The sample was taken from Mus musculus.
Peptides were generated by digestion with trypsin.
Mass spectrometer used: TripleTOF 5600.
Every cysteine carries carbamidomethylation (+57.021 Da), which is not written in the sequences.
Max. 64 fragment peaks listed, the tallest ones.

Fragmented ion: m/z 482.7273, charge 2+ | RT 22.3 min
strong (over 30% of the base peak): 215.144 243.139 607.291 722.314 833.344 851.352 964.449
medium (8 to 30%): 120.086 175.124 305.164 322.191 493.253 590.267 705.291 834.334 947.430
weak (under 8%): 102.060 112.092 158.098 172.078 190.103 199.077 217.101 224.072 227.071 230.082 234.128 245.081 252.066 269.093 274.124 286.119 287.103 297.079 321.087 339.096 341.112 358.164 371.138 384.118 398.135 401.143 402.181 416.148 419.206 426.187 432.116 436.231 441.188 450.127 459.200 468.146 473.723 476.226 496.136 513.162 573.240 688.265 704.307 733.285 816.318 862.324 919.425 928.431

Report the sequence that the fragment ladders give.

With a charge of 2+, the precursor at m/z 482.7273 amounts to 963.440 Da as a neutral molecule.

y ladder (C-terminus first), start = water + proton (19.018):
y2 322.191: +303.173 = a gap (could be F + R, in either order)
y3 436.231: +114.040 = N
y4 493.253: +57.022 = G
y5 607.291: +114.038 = N
y6 722.314: +115.023 = D
y7 851.352: +129.038 = E
End of the y ladder to MH+: 113.10 = L/I

In the b series, reading runs from the N-terminus and begins at a proton (1.007):
b2 243.139: +242.132 = a gap (could be E + L/I, or K + N, in either order)
b3 358.164: +115.025 = D

That gives LEDNGN[303.173]; these steps do not settle the rest. L is written for L/I.

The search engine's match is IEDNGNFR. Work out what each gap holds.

303.173 Da is FR, whose residues add up to 303.170.
Its calculated mass is 963.441 Da, and the precursor gives 963.440.

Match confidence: firm
Labelled peaks: [(243.14, "b2"), (305.16, "y2-NH3"), (322.19, "y2"), (358.16, "b3"), (401.14, "DNGN internal"), (419.21, "y3-NH3"), (426.19, "y7++"), (436.23, "y3"), (473.72, "precursor-H2O++"), (476.23, "y4-NH3"), (493.25, "y4"), (590.27, "y5-NH3"), (607.29, "y5"), (704.31, "y6-H2O"), (705.29, "y6-NH3"), (722.31, "y6"), (833.34, "y7-H2O"), (834.33, "y7-NH3"), (851.35, "y7"), (964.45, "precursor")]